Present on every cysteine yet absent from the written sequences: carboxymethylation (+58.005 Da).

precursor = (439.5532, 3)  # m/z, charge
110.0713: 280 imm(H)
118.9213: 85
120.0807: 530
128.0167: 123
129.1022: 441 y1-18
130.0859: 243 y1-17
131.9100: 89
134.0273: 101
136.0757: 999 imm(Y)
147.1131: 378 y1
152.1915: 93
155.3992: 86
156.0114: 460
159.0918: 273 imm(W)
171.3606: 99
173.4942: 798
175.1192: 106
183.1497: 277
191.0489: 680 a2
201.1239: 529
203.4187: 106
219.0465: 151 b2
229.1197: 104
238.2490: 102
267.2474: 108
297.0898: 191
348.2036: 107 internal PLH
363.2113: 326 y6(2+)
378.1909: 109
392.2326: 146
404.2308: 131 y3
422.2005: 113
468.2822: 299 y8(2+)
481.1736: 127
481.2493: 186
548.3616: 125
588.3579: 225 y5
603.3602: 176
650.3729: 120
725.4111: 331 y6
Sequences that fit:
1) GCYPLHLAAWK [high]
Mods: only the fixed ones
Elemental formula: C62H89N15O15S
Matched intensity: 49%
Residues whose order the peaks leave open: G1-C2, P4-L5, L7-A8, A9-W10

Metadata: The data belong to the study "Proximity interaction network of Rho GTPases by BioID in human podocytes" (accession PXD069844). The sample was sourced from Homo sapiens. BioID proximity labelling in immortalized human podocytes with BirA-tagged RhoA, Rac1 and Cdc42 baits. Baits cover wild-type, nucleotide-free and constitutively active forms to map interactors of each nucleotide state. The sample: material: immortalized podocytes, streptavidin pulldown; treatment: BioID bait Rac1; genotype: nucleotide-free mutant. Proteolysis: trypsin. Data were collected on Orbitrap Fusion.